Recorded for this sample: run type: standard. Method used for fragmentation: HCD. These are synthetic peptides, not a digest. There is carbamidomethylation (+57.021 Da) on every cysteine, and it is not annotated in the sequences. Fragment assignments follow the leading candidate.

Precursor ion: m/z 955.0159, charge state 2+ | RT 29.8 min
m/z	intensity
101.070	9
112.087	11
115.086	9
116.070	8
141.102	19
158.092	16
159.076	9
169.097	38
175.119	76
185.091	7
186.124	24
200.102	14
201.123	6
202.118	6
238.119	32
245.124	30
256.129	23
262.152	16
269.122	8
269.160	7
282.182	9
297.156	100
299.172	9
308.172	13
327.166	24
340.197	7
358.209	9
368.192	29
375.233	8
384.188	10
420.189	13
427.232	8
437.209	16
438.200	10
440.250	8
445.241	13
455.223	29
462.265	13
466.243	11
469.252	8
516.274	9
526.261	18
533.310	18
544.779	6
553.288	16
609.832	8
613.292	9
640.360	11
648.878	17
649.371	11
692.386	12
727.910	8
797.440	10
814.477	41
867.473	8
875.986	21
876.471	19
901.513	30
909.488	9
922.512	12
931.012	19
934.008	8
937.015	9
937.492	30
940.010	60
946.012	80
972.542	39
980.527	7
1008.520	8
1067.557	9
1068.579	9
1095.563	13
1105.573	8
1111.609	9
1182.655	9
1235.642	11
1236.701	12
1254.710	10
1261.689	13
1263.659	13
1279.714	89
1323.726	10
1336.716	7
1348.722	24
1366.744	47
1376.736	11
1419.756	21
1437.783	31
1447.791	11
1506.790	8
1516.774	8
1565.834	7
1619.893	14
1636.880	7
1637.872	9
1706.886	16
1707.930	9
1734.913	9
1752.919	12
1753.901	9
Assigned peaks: 101.07 = immonium Q, 112.09 = immonium R-NH3, 141.10 = internal PA-CO, 158.09 = y1-NH3+, 159.08 = b2+, 169.10 = internal PA, 175.12 = y1+, 185.09 = internal SP, 200.10 = internal AQ, 201.12 = internal SL, 238.12 = b3-H2O+, 245.12 = y2-NH3+, 256.13 = b3+, 262.15 = y2+, 282.18 = internal PAL, 297.16 = internal PAQ, 299.17 = a4+, 327.17 = b4+, 358.21 = y3-NH3+, 368.19 = internal PAQA, 375.23 = y3+, 384.19 = internal SPAQ, 427.23 = a5+, 437.21 = b5-H2O+, 438.20 = b5-NH3+, 440.25 = internal PALAS, 445.24 = y4-NH3+, 455.22 = b5+, 462.27 = y4+, 469.25 = b10++, 516.27 = y5-NH3+, 526.26 = b6+, 533.31 = y5+, 613.29 = b7+, 640.36 = y13-NH3++, 648.88 = y13++, 692.39 = y14++, 727.91 = y15++, 797.44 = y8-NH3+, 814.48 = y8+, 867.47 = y18-NH3++, 875.99 = y18++, 901.51 = y9+, 909.49 = a10+, 937.49 = b10+, 946.01 = parent-H2O++, 972.54 = y10+, 980.53 = a11+, 1008.52 = b11+, 1067.56 = a12+, 1095.56 = b12+, 1111.61 = y11-NH3+, 1182.66 = y12-NH3+, 1235.64 = a14+, 1263.66 = b14+, 1279.71 = y13-NH3+, 1366.74 = y14-NH3+, 1376.74 = b15+, 1437.78 = y15-NH3+, 1447.79 = b16+, 1516.77 = b17-H2O+, 1565.83 = y16-NH3+, 1636.88 = y17-NH3+, 1637.87 = y17-NH3+ isotope, 1734.91 = b19+
Possible sequences:
1. ASPAQASPARASPALASLSR - 99%
Modified residues: none
Elemental formula: C80H137N27O27
Theoretical neutral mass: 1908.0177 Da
Precursor error: -0.2 ppm
Bond coverage: 15 of 19